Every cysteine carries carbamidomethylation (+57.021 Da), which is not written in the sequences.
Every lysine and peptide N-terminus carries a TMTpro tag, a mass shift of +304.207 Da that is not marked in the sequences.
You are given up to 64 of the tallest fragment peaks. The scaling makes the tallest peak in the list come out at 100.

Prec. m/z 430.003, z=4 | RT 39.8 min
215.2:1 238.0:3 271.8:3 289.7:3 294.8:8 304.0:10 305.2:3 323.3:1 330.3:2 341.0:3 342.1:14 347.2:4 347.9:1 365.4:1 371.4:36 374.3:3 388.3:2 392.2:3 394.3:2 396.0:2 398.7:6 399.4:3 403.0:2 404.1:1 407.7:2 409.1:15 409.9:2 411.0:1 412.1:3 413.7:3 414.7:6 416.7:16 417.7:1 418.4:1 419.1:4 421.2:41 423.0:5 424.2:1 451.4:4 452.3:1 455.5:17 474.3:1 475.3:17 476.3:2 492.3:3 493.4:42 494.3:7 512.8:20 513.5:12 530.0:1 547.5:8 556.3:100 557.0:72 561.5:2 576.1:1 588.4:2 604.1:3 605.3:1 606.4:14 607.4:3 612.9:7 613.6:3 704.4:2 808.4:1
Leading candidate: STLSDLHAHK
Match confidence: 0.99
Molecular formula: C63[13C]14H127N17[15N]4O22; Theoretical neutral mass: 1715.9816 Da; Termini: one end was not made by the enzyme
Assignments: [(304.0, "y5 3+ or b3 2+"), (371.4, "y7 3+"), (392.2, "b1"), (409.1, "y8 3+"), (451.4, "y1"), (452.3, "y1 isotope"), (455.5, "y5 2+"), (475.3, "b2-H2O"), (476.3, "b2-H2O isotope"), (493.4, "b2"), (494.3, "b2 isotope"), (512.8, "y6 2+"), (556.3, "y7 2+"), (606.4, "b3"), (607.4, "b3 isotope"), (612.9, "y8 2+")]

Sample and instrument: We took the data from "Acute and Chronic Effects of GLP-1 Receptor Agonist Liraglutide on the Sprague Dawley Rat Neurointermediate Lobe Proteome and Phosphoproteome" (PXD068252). Sample origin: Rattus norvegicus. Recorded for this sample: material: neurointermediate lobe of pituitary; strain: Sprague Dawley; fraction: 10. The protein sample was treated with trypsin for digestion. Instrument: Orbitrap Fusion Lumos (fragmentation by CID). Fragment masses are of low resolution, good to about 0.5 m/z.